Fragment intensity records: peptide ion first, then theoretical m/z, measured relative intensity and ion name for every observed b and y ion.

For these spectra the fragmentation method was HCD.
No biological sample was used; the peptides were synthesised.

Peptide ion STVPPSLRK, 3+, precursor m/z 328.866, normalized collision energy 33
147.1128:0.060 (y(1))
189.0870:0.110 (b(2))
300.6950:0.260 (y(5)++)
303.2139:0.030 (y(2))
349.2214:0.330 (y(6)++)
416.2980:0.050 (y(3))
503.3300:0.220 (y(4))
600.3828:1.000 (y(5))
697.4355:0.140 (y(6))

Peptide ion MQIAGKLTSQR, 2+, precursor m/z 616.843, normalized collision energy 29
175.1190:0.061 (y(1))
260.1064:1.000 (b(2))
373.1904:0.303 (b(3))
390.2096:0.061 (y(3))
430.7511:0.091 (y(8)++)
444.2275:0.091 (b(4))
487.2931:0.455 (y(9)++)
491.2572:0.151 (y(4))
551.3224:0.151 (y(10)++)
604.3413:0.273 (y(5))
732.4363:0.091 (y(6))
742.4280:0.061 (b(7))
789.4577:0.576 (y(7))
843.4757:0.030 (b(8))
860.4948:0.788 (y(8))
973.5789:0.636 (y(9))
1101.6375:0.030 (y(10))

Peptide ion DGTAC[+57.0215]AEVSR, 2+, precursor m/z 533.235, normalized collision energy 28
173.0557:0.050 (b(2))
175.1190:0.060 (y(1))
262.1510:0.170 (y(2))
274.1034:0.210 (b(3))
345.1405:0.100 (b(4))
361.1685:0.130 (y(6)++)
361.2194:0.150 (y(3))
396.6871:0.080 (y(7)++)
447.2109:0.160 (y(8)++)
475.7216:0.030 (y(9)++)
490.2620:0.260 (y(4))
505.1711:0.060 (b(5))
561.2991:0.580 (y(5))
576.2083:0.020 (b(6))
705.2509:0.030 (b(7))
721.3298:1.000 (y(6))
792.3669:0.480 (y(7))
804.3193:0.020 (b(8))
893.4146:0.050 (y(8))
950.4360:0.030 (y(9))

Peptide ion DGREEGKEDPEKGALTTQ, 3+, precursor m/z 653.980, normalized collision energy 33
147.0764:0.980 (y(1))
248.1241:0.570 (y(2))
329.1568:0.060 (b(3))
349.1718:0.050 (y(3))
386.6828:0.060 (b(7)++)
451.2041:0.270 (b(8)++)
458.1994:0.070 (b(4))
472.7560:0.040 (y(9)++)
508.7176:1.000 (b(9)++)
557.2440:0.030 (b(10)++)
587.2420:0.240 (b(5))
621.7653:0.100 (b(11)++)
644.2634:0.200 (b(6))
685.8127:0.140 (b(12)++)
714.3235:0.090 (b(13)++)
718.4094:0.020 (y(7))
749.8420:0.330 (b(14)++)
772.3584:0.170 (b(7))
806.3841:0.390 (b(15)++)
856.9080:0.340 (b(16)++)
901.4010:0.160 (b(8))
907.4318:0.200 (b(17)++)
944.5048:0.200 (y(9))
1016.4279:0.570 (b(9))
1059.5317:0.020 (y(10))
1242.5233:0.060 (b(11))
1370.6183:0.020 (b(12))

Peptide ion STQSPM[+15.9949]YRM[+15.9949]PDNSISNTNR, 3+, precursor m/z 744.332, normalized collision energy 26
175.1190:0.010 (y(1))
189.0870:0.120 (b(2))
317.1456:0.080 (b(3))
390.2096:0.010 (y(3))
404.1776:0.180 (b(4))
504.2525:0.040 (y(4))
557.7365:0.020 (b(9)++)
559.2653:0.070 (y(10)++)
591.2845:0.280 (y(5))
632.7830:0.020 (y(11)++)
663.7763:0.020 (b(11)++)
704.3686:0.080 (y(6))
710.8335:0.100 (y(12)++)
720.7977:0.020 (b(12)++)
764.3138:0.040 (b(13)++)
791.4006:0.080 (y(7))
792.3652:0.090 (y(13)++)
811.3291:0.020 (b(7))
820.8558:0.020 (b(14)++)
865.8829:0.030 (y(14)++)
905.4435:0.130 (y(8))
914.4092:1.000 (y(15)++)
957.9253:0.730 (y(16)++)
1020.4705:0.020 (y(9))
1021.9546:0.250 (y(17)++)
1114.4656:0.040 (b(9))
1117.5232:0.050 (y(10))
1264.5586:0.020 (y(11))
1326.5453:0.020 (b(11))

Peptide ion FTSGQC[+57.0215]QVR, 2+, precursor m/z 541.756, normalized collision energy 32
175.1190:0.110 (y(1))
249.1234:0.190 (b(2))
274.1874:0.060 (y(2))
345.6712:0.030 (y(5)++)
374.1819:0.030 (y(6)++)
402.2459:0.060 (y(3))
417.6980:0.080 (y(7)++)
468.2218:0.040 (y(8)++)
562.2766:0.250 (y(4))
690.3351:0.080 (y(5))
747.3566:0.290 (y(6))
834.3887:1.000 (y(7))
935.4363:0.160 (y(8))

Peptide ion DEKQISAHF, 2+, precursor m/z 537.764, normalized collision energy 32
166.0863:0.140 (y(1))
245.0768:0.210 (b(2))
303.1452:1.000 (y(2))
351.1768:0.030 (b(6)++)
351.6821:0.020 (y(6)++)
373.1718:0.170 (b(3))
374.1823:0.230 (y(3))
415.7296:0.850 (y(7)++)
455.2249:0.370 (b(8)++)
461.2143:0.830 (y(4))
480.2509:0.390 (y(8)++)
501.2303:0.390 (b(4))
574.2984:0.970 (y(5))
614.3144:0.160 (b(5))
701.3464:0.050 (b(6))
702.3569:0.770 (y(6))
772.3835:0.320 (b(7))
830.4519:0.360 (y(7))
909.4424:0.040 (b(8))

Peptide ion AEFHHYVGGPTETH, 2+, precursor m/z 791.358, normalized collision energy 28
156.0768:1.000 (y(1))
201.0870:0.060 (b(2))
257.1244:0.580 (y(2))
348.1554:0.020 (b(3))
386.1670:0.100 (y(3))
485.2143:0.450 (b(4))
487.2147:0.040 (y(4))
499.7276:0.020 (b(9)++)
548.2540:0.020 (b(10)++)
549.2542:0.150 (y(10)++)
584.2675:0.130 (y(5))
598.7778:0.060 (b(11)++)
617.7836:0.330 (y(11)++)
622.2732:0.450 (b(5))
641.2889:0.170 (y(6))
663.2991:0.130 (b(12)++)
691.3178:0.390 (y(12)++)
698.3104:0.530 (y(7))
713.8229:0.120 (b(13)++)
755.8391:0.050 (y(13)++)
785.3365:0.450 (b(6))
797.3788:0.400 (y(8))
884.4050:0.400 (b(7))
941.4265:0.120 (b(8))
960.4421:0.520 (y(9))
998.4479:0.160 (b(9))
1097.5011:0.570 (y(10))
1196.5483:0.040 (b(11))
1234.5599:0.040 (y(11))
1325.5909:0.260 (b(12))
1381.6284:0.010 (y(12))
1426.6385:0.180 (b(13))

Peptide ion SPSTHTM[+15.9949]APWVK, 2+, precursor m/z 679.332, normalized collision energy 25
147.1128:0.610 (y(1))
185.0921:0.120 (b(2))
246.1812:0.350 (y(2))
493.2498:0.300 (y(8)++)
510.2307:0.290 (b(5))
529.3133:0.450 (y(4))
543.7737:0.350 (y(9)++)
556.7451:0.290 (b(10)++)
587.2897:1.000 (y(10)++)
600.3504:0.130 (y(5))
606.2793:0.270 (b(11)++)
635.8161:0.370 (y(11)++)
747.3858:0.080 (y(6))
758.3138:0.080 (b(7))
829.3509:0.500 (b(8))
848.4335:0.570 (y(7))
985.4924:0.320 (y(8))
1112.4829:0.260 (b(10))
1173.5721:0.090 (y(10))
1211.5514:0.330 (b(11))

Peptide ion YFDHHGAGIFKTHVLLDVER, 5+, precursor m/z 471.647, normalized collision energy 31
175.1190:0.350 (y(1))
202.1186:0.020 (y(3)++)
304.1616:0.450 (y(2))
311.1390:0.070 (b(2))
316.1741:0.010 (y(5)++)
350.6455:0.010 (b(5)++)
379.1562:0.050 (b(6)++)
403.2299:0.650 (y(3))
414.6748:0.090 (b(7)++)
426.1660:0.020 (b(3))
443.1855:0.150 (b(8)++)
490.7798:0.040 (y(8)++)
499.7276:0.080 (b(9)++)
504.5775:0.180 (b(13)+++)
518.2569:1.000 (y(4))
537.6003:0.140 (b(14)+++)
541.3036:0.020 (y(9)++)
563.2249:0.020 (b(4))
598.0003:0.050 (y(16)+++)
605.3511:0.020 (y(10)++)
631.3409:0.780 (y(5))
651.3320:0.090 (b(17)+++)
678.8853:0.070 (y(11)++)
687.8331:0.010 (b(12)++)
700.2838:0.040 (b(5))
744.4250:0.320 (y(6))
756.3625:0.070 (b(13)++)
763.9381:0.020 (y(13)++)
805.8968:0.020 (b(14)++)
827.9674:0.020 (y(15)++)
843.4935:0.060 (y(7))
885.3638:0.110 (b(8))
980.5524:0.020 (y(8))
998.4479:0.040 (b(9))
1081.6000:0.010 (y(9))

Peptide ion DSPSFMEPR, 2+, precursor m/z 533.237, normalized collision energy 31
175.1190:0.040 (y(1))
203.0663:0.100 (b(2))
272.1717:0.550 (y(2))
340.1653:0.020 (y(5)++)
387.1510:0.010 (b(4))
401.2143:0.120 (y(3))
432.2076:1.000 (y(7)++)
475.7237:0.020 (y(8)++)
532.2548:0.390 (y(4))
679.3232:0.600 (y(5))
766.3552:0.800 (y(6))
863.4080:0.420 (y(7))

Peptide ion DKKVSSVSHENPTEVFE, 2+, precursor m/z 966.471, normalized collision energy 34
148.0604:0.270 (y(1))
244.1292:0.432 (b(2))
295.1288:0.973 (y(2))
372.2242:0.297 (b(3))
471.2926:0.729 (b(4))
558.3246:0.216 (b(5))
606.3044:0.514 (b(11)++)
654.8307:0.243 (b(12)++)
705.3546:0.297 (b(13)++)
721.3403:0.216 (y(6))
744.4250:0.297 (b(7))
769.8759:1.000 (b(14)++)
819.4101:0.622 (b(15)++)
892.9443:0.189 (b(16)++)
968.5160:0.135 (b(9))
1097.5586:0.324 (b(10))
1211.6014:0.541 (b(11))

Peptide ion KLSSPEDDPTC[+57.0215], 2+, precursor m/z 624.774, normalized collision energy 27
179.0485:1.000 (y(1))
242.1863:0.040 (b(2))
280.0962:0.130 (y(2))
329.2183:0.060 (b(3))
377.1489:0.340 (y(3))
416.2504:0.130 (b(4))
436.7034:0.020 (b(8)++)
485.2298:0.050 (b(9)++)
492.1759:0.050 (y(4))
535.7537:0.060 (b(10)++)
642.3457:0.050 (b(6))
757.3727:0.100 (b(7))
833.2982:0.140 (y(7))
872.3996:0.400 (b(8))
920.3302:0.030 (y(8))
969.4524:0.050 (b(9))
1007.3622:0.020 (y(9))
1070.5000:0.470 (b(10))